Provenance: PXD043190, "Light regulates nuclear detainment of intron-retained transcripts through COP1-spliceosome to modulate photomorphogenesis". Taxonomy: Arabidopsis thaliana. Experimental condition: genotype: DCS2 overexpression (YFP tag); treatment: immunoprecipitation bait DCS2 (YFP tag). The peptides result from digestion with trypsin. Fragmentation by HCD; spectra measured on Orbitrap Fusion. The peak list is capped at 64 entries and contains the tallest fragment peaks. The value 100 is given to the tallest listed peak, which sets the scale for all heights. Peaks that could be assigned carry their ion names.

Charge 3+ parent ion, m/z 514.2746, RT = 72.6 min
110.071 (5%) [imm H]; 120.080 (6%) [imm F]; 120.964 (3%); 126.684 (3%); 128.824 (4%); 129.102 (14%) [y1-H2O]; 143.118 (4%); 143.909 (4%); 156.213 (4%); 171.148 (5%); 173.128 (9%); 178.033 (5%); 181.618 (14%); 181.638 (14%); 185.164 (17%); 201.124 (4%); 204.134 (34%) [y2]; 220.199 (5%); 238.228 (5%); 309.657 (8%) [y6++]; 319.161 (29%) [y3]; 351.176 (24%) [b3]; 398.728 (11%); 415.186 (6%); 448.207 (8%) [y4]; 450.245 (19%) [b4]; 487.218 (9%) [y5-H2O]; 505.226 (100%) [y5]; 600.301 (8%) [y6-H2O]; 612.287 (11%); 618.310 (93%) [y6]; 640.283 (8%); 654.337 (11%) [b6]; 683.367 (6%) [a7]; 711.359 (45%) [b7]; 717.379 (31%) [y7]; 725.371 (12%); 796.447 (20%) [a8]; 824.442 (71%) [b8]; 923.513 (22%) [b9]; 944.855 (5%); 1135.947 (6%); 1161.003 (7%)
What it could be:
- VNHVGFGLVLGEDGK, probability 99%
Mass error: -1.7 ppm
Explained intensity: 77%
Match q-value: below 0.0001
Residues whose order the peaks leave open: V1-H3, G5-F6, G14-K15